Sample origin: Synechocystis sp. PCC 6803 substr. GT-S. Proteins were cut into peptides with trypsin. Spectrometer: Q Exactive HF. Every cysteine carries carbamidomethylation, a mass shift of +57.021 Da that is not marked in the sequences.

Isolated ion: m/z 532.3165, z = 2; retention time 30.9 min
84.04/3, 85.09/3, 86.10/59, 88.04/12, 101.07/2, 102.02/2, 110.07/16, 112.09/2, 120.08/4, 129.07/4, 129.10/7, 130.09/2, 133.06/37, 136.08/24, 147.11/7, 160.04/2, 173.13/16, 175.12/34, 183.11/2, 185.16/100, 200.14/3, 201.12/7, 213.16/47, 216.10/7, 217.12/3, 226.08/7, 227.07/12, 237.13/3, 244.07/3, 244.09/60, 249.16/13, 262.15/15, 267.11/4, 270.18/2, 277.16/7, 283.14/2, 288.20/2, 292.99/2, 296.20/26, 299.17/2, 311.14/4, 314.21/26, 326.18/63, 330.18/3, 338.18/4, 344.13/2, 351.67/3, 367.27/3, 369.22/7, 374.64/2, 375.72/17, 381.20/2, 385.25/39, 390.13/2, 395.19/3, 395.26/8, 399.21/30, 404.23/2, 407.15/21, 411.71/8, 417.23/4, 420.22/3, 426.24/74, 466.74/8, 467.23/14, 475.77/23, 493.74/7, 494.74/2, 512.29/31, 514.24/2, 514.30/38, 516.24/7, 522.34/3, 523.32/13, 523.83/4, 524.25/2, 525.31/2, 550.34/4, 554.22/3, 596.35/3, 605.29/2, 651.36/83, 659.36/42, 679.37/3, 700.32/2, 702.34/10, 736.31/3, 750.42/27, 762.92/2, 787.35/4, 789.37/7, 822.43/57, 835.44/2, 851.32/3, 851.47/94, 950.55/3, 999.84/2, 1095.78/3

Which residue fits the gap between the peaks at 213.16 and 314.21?
A difference of 101.05 is observed; it matches threonine (T), residue mass 101.05.

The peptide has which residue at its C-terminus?
R = arginine.

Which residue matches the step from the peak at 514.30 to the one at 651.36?
Here the gap is 137.06, a match for histidine (H) with its residue mass of 137.06.

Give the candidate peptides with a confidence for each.
LVTVHEPIR - 99%

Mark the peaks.
ion	m/z
a2	185.16
y7	851.47
y5	651.36
y7++	426.24
y5++	326.18
immonium L/I	86.10
b2	213.16
y3	385.25
y4	514.30
y1	175.12
y6	750.42
b3-H2O	296.20
b3	314.21
y8++	475.77
y6++	375.72
immonium H	110.07
int VT-CO	173.13
int TVHE	467.23
p-H2O++	523.32
b4-H2O	395.26
int VT	201.12
int HE	267.11
int TVH	338.18
b5	550.34
y7-H2O++	417.23
b6	679.37
y8	950.55
int VH	237.13
a5	522.34
immonium E-H2O	84.04
int VT-H2O	183.11
y2	288.20
immonium R-NH3	112.09
Likely interfering peptide: DQYFIHSR [z=2] - b2 244.09, y2 262.15, y3 399.21, b3 407.15, y4 512.29, b4 554.22, y5 659.36, y6 822.43